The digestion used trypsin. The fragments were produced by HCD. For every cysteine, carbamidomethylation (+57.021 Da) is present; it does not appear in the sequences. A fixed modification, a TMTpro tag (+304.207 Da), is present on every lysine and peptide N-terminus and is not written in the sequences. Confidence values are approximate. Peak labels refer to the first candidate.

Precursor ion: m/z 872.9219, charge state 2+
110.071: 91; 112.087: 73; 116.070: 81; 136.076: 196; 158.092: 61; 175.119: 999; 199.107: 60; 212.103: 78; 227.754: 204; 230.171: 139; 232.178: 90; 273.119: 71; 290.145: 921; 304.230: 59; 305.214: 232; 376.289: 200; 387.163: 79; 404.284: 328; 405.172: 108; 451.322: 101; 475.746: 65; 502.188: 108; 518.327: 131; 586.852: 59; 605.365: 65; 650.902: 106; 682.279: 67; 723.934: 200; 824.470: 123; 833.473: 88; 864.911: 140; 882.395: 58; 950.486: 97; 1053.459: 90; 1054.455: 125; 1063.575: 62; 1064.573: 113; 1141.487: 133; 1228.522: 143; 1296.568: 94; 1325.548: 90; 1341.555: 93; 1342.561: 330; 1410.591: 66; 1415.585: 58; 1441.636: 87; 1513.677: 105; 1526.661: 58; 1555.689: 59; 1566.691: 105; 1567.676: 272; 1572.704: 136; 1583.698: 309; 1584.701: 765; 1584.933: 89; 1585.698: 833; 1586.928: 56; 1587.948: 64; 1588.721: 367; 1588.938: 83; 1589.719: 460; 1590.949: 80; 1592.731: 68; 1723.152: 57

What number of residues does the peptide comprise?
13 residues long.

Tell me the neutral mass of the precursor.
From (m/z − 1.00728) × 2 we get 1743.829 Da.

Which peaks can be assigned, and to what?
175.119: y(1)
290.145: y(2)
405.172: y(3)
682.279: y(5)
882.395: y(7)
1053.459: y(9)
1341.555: y(12)
404.284: b(1)
518.327: b(2)
950.486: b(7)
1063.575: b(8)
158.092: y(1)-NH3
273.119: y(2)-NH3
387.163: y(3)-H2O
502.188: y(4)-NH3
376.289: a(1)
112.087: R-NH3 immonium
136.076: Y immonium
305.214: tag ion

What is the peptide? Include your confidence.
VNSSGNSLYNDDR, 99%

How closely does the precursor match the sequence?
-3.2 ppm, based on a calculated m/z of 872.9247.

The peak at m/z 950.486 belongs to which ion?
m/z 950.486 is assigned as b(7), that is, the first 7 residues (VNSSGNS), charge 1+.

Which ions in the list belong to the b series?
b1, b2, b7 and b8.

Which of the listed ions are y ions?
y1, y2, y3, y5, y7, y9 and y12.